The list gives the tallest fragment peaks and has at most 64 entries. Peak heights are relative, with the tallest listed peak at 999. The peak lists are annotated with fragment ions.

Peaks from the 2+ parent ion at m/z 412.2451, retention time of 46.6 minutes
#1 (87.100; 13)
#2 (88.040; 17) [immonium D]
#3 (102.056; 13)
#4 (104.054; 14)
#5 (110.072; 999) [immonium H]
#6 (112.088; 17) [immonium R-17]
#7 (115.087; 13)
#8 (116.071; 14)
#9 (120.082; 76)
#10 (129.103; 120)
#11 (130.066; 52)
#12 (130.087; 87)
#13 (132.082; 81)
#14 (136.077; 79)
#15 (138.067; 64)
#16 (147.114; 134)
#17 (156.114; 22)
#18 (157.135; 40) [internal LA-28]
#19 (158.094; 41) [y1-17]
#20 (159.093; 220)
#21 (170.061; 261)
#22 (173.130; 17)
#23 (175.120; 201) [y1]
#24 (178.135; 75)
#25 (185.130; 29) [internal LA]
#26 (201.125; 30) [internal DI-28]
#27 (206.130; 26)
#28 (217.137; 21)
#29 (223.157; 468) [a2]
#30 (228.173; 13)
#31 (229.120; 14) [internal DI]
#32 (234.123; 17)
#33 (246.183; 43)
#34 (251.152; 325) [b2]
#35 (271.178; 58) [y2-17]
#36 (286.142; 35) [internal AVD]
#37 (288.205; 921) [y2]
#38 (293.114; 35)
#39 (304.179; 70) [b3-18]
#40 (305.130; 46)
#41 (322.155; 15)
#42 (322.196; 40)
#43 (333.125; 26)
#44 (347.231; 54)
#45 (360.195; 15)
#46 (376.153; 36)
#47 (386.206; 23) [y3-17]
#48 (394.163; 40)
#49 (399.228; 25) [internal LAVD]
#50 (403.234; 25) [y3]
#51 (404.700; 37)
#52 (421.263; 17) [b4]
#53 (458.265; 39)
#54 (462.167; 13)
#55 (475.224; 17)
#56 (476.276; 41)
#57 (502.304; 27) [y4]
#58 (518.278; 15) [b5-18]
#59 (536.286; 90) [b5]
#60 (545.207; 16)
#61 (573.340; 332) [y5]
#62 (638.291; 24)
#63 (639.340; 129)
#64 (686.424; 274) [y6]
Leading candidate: HLAVDIR
Match probability: 0.98
Modified residues: none
Calculated monoisotopic mass: 822.4712 Da
Explained intensity: 66%
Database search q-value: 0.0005
Neutral mass: 822.476 Da

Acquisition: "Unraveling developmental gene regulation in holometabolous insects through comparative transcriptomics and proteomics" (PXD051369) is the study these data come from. The material is from Bombyx mori. Sample conditions: material: whole animal; time: egg, freshly laid (white); stage: egg. Digestion was done with trypsin. Instrument: Orbitrap Exploris 480 (fragmentation by HCD).